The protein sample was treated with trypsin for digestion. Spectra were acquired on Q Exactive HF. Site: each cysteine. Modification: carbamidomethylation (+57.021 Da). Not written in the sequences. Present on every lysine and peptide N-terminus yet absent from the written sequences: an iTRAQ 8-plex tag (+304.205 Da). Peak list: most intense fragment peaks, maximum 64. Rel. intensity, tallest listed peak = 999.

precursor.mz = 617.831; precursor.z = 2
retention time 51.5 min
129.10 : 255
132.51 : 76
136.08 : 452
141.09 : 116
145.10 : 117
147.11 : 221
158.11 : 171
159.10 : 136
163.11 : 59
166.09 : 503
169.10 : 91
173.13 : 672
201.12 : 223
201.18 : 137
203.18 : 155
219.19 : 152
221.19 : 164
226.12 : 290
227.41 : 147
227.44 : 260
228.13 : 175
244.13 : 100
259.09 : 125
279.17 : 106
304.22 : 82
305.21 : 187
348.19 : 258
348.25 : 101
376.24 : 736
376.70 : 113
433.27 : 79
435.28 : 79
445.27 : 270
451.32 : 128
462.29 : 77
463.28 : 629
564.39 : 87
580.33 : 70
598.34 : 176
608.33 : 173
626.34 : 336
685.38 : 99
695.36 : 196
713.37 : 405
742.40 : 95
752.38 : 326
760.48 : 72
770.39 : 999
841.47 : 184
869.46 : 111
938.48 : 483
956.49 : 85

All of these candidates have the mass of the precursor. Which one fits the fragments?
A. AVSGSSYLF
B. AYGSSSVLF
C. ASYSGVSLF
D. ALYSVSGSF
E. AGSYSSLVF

C fits best. Matches (b and y ions) = 4 for A, 5 for B, 9 for C, 2 for D and 4 for E.

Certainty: secure
Peak identities:
770.39 b5
376.24 b1
173.13 internal-SL-28
463.28 b2
166.09 y1
938.48 b7-18
136.08 imm Y
713.37 b4
626.34 b3
752.38 b5-18
226.12 internal-SGV-18
445.27 b2-18
201.12 internal-SL
695.36 b4-18
305.21 tag ion
841.47 a6
598.34 a3
608.33 b3-18
869.46 b6
279.17 y2
244.13 internal-SGV
685.38 a4
742.40 a5
956.49 b7
435.28 a2